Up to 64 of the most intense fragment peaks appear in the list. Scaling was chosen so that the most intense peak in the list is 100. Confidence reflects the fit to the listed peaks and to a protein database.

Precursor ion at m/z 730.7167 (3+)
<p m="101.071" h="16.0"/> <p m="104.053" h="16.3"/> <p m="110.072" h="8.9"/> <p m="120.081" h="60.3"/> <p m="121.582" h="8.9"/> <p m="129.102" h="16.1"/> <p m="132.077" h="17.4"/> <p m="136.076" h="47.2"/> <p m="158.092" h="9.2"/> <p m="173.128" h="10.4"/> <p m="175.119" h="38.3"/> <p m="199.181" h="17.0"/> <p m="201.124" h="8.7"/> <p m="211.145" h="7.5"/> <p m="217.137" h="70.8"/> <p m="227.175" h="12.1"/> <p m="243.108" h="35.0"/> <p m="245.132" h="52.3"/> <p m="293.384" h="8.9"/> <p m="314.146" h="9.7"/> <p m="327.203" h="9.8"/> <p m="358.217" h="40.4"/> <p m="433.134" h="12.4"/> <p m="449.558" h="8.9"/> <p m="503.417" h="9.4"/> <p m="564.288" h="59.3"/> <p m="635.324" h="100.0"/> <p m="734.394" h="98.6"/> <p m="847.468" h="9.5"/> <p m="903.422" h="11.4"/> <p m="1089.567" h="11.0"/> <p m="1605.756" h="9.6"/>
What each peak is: 175.119 y1; 564.288 y5; 635.324 y6; 734.394 y7; 847.468 y8; 1089.567 y10; 245.132 b2; 358.217 b3; 903.422 b8; 158.092 y1-NH3; 217.137 a2; 199.181 int LL-CO; 227.175 int LL; 243.108 int NQ; 314.146 int AGGQ; 101.071 immonium Q; 104.053 immonium M; 120.081 immonium F
Leading candidate: MLLLADMDVVNQLVAGGQFR (90%)
Chemical formula: C96H160N26O28S2
Calculated mass: 2189.1337 Da
Backbone bonds with an ion: 9 of 19
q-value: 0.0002
Neutral mass: 2189.128 Da
Order taken from the database: M1-L2, L4-D8, N11-Q12, G16-F19

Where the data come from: The biological material was derived from Mus musculus. Proteins were cut into peptides with trypsin. MS/MS acquired on Q Exactive.